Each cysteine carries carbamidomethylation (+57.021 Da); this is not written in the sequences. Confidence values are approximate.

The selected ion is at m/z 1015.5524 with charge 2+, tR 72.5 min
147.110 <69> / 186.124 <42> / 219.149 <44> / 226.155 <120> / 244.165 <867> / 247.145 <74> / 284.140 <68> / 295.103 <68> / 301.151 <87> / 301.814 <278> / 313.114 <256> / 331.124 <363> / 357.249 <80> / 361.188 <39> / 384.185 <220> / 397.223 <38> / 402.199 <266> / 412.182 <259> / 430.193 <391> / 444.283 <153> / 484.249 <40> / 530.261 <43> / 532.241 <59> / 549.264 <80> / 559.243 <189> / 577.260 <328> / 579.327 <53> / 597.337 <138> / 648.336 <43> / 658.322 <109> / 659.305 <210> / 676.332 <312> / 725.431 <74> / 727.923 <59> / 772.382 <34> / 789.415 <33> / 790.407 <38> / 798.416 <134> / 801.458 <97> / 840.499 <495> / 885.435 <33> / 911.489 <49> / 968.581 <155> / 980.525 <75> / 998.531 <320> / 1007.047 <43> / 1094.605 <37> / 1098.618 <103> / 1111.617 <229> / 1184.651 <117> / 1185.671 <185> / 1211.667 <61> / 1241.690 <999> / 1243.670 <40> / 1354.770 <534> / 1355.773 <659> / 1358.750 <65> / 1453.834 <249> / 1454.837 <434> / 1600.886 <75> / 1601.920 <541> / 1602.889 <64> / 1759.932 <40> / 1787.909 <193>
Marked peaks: y1 (147.110), y2 (244.165), y3 (357.249), y4 (444.283), y7 (840.499), y8 (968.581), y10 (1184.651), y11 (1241.690), y12 (1354.770), y13 (1453.834), y14 (1600.886), b3 (331.124), b4 (430.193), b5 (577.260), b6 (676.332), b7 (789.415), y2-H2O (226.155), y6-H2O (725.431), b3-H2O (313.114), b4-H2O (412.182), b5-H2O (559.243), b6-H2O (658.322), b6-NH3 (659.305), b7-NH3 (772.382), a4 (402.199), a5 (549.264), a6 (648.336), precursor-NH3++ (1007.047), int(VF-CO) (219.149), int(VF) (247.145), int(PW) (284.140), int(SNV) (301.151), int(NVF) (361.188), int(PWI) (397.223), int(PWISL) (597.337), y12 M+1 (1355.773), y13 M+1 (1454.837)
Proposed peptide: ESNVFVIGSEKPWISLPK, probability 99%
Modified residues: none
Calculated mass: 2029.0884 Da
Precursor error: +0.9 ppm
Protein match: 40S ribosomal protein S4 (SMACR_05267, A0A8S9A292)
Residues: 222-239
Precursor neutral mass: 2029.090 Da
Order not shown by the fragments: E1-N3, S9-E10, P12-I14

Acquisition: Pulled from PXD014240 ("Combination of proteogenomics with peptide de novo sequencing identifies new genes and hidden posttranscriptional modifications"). The sample under study is from Sordaria macrospora. Recorded for this sample: strain: R19027 (wild type); genotype: wild type; genome: PRJNA391581; material: mycelium; time: 7 days; medium: BMM liquid medium; method: trypsin digestion, pH 8. The protease here was trypsin.